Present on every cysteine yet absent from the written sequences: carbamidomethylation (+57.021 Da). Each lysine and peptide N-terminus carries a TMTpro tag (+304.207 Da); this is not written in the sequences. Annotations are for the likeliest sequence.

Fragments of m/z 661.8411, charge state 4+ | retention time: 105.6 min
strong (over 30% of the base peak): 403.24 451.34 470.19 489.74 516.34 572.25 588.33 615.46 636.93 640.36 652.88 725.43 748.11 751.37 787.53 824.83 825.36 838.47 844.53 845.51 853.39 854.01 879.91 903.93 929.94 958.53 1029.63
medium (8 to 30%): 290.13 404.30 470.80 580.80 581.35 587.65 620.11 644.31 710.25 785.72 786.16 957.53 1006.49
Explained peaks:
m/z 290.13: y2 +DR
m/z 403.24: y3 +L
m/z 516.34: y4 +L
m/z 615.46: y5 +V
m/z 787.53: y7 +TA
m/z 751.37: y14²⁺
m/z 824.83: y15²⁺ +F
m/z 853.39: y16²⁺ +G
m/z 903.93: y17²⁺ +T
m/z 725.43: b4
m/z 838.47: b5 +L
m/z 879.91: b14²⁺
m/z 929.94: b15²⁺ +V
m/z 1006.49: b17-H2O²⁺
m/z 404.30: y3 isotope
Ranking: {"FGSELTGFEQDADGVTAVLLDR": "fairly confident, 90%"}
Mods: only the fixed ones
Formula: C110[13C]7H183N27[15N]2O40
Theoretical neutral mass: 2643.3353 Da
Error: +0.0 ppm
Bond coverage: 11 of 21
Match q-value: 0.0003
Protein's organism: Streptomyces formicae

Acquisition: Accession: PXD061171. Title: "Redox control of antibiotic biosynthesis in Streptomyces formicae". The sample derives from Streptomyces formicae. Recorded for this sample: material: whole-cell biomass; medium: SFM agar; time: 5 days growth. Proteolysis: trypsin. Run on Orbitrap Eclipse, fragmented with CID. Fragment m/z values are accurate only to about 0.5.